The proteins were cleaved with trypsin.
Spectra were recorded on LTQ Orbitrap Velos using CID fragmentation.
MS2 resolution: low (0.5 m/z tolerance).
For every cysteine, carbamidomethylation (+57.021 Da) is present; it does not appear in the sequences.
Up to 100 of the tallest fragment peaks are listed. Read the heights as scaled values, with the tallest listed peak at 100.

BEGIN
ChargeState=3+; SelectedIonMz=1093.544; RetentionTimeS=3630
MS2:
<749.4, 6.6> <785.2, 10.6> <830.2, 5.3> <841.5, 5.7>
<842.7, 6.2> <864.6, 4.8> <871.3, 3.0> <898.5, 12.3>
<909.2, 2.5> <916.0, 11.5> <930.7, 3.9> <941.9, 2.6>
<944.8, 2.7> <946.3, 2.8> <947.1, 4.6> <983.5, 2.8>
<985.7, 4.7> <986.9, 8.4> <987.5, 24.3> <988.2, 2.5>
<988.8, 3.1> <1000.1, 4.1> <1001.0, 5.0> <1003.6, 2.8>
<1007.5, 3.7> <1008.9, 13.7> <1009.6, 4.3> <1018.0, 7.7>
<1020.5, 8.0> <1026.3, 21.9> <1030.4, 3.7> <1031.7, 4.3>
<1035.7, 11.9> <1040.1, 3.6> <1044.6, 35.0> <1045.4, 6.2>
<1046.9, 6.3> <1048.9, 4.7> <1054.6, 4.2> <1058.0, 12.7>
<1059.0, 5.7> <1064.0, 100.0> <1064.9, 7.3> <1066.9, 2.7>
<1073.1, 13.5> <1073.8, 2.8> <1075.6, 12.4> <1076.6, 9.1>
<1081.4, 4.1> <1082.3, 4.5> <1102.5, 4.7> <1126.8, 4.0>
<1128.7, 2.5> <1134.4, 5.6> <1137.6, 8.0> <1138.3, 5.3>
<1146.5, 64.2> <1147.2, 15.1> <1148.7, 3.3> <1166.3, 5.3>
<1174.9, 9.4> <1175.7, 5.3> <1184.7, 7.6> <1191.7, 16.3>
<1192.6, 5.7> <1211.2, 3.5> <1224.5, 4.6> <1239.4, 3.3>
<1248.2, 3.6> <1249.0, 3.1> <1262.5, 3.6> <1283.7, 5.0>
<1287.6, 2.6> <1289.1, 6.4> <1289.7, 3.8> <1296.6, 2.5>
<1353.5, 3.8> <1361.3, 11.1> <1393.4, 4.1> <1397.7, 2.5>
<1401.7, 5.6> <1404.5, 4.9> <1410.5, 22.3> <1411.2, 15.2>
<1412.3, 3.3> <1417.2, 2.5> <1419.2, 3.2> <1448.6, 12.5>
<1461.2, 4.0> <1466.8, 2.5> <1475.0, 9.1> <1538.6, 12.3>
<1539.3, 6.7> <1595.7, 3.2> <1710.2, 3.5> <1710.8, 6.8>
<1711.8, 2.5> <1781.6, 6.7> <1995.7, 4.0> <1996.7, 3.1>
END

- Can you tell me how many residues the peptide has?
  32 residues in total.

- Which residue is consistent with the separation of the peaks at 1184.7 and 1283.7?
  Observed difference: 99.0. Matching residue: valine (V). Residue mass: 99.1.

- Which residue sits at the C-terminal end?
  Alanine (A).

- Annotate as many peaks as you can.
  y9 = 987.5, y10 = 1134.4, y11 = 1191.7, y12 = 1262.5, y14 = 1448.6, y16 = 1710.8, b10 = 1026.3, b12 = 1184.7, b13 = 1283.7, b16++ = 785.2, b18++ = 916.0, b20++ = 1008.9, b21++ = 1044.6, b22++ = 1073.1, b23++ = 1146.5, b24++ = 1174.9, b26++ = 1287.6, b27++ = 1361.3, b28++ = 1410.5, b29++ = 1475.0, b30++ = 1538.6, b21-H2O++ = 1035.7, b22-H2O++ = 1064.0, b23-H2O++ = 1137.6, y11 isotope = 1192.6, y16 isotope = 1711.8

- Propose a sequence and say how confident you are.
  ATGELTEKPVASVDVADFGEAGFGPQFVQQIA
Estimated confidence: 0.99